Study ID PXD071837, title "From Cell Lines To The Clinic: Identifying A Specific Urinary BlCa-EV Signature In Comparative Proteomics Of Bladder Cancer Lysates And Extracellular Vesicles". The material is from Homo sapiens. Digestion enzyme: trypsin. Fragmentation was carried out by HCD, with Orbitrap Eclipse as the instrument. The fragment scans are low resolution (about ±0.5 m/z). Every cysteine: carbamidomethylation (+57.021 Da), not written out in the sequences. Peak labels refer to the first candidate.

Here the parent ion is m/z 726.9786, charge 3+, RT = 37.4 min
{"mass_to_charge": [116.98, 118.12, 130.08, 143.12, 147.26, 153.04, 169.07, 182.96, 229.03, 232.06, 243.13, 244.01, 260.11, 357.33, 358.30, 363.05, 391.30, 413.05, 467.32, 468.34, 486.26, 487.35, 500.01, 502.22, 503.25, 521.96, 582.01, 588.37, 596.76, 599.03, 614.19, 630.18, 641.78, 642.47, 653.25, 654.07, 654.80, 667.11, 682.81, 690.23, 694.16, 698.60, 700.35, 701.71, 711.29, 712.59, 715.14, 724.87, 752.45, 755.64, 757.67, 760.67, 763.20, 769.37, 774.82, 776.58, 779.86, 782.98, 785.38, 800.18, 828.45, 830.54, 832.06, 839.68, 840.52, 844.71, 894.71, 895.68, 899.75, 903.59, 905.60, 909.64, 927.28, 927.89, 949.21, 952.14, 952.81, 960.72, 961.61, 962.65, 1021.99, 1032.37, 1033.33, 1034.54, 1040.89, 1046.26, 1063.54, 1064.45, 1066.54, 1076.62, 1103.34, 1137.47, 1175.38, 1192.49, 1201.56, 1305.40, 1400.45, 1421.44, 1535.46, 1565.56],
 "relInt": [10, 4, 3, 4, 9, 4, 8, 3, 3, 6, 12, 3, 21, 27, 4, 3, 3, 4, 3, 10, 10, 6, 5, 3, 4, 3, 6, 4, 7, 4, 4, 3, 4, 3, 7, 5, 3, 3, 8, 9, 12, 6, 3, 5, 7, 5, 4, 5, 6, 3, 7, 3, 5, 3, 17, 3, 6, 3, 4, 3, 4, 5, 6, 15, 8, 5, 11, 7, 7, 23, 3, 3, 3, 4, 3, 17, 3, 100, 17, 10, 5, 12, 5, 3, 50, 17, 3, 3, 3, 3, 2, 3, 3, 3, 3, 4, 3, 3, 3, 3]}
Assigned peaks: y1 147.26; a2 232.06; y2-17 or b2-17 243.13; y2 or b2 260.11; y3 357.33; y3 M+1 358.30; y4-18 or y11-18^3 468.34; y4 486.26; b4 502.22; b5-17 614.19; y16^3 694.16; y12^2 774.82; y13^2 839.68; y14-18^2 or y14-17^2 894.71; y14^2 903.59; y15^2 or b15^2 960.72; y16^2 1040.89
Hits:
- VCNQEQDCRDWSDEPLK	99%
Formula: C88H135N27O34S2 | Calculated monoisotopic mass: 2177.9106 Da | Precursor mass error: +1.5 ppm | Cleavages seen: 7 of 16 | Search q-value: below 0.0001 | Source protein: Very low-density lipoprotein receptor (VLDLR, P98155) | Location: 337-353 | Organism: Homo sapiens | Measured neutral mass: 2177.914 Da | Order not shown by the fragments: C2-N3, Q6-D13, P15-L16